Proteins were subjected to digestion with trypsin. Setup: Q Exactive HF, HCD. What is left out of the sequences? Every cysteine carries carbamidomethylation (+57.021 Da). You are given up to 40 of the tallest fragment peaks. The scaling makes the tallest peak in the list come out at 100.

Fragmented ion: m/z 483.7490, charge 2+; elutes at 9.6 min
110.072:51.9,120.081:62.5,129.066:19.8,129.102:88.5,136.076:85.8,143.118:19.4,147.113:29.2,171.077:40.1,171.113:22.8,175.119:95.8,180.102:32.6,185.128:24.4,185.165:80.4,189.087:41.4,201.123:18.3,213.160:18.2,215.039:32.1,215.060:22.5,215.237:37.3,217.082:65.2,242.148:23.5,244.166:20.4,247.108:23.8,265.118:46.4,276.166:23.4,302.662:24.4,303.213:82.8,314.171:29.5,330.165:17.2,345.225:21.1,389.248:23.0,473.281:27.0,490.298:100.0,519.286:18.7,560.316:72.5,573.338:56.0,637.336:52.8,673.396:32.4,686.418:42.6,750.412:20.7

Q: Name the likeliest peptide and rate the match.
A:
1. TDLM[Oxidation]TITR - 99%

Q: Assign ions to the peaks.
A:
m/z 175.119: y1
m/z 276.166: y2
m/z 389.248: y3
m/z 490.298: y4
m/z 637.336: y5
m/z 750.412: y6
m/z 217.082: b2
m/z 330.165: b3
m/z 573.338: y5-64
m/z 686.418: y6-64
m/z 189.087: a2

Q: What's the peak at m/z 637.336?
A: The m/z 637.336 peak is y5, meaning the last 5 residues (MTITR), charge 1+.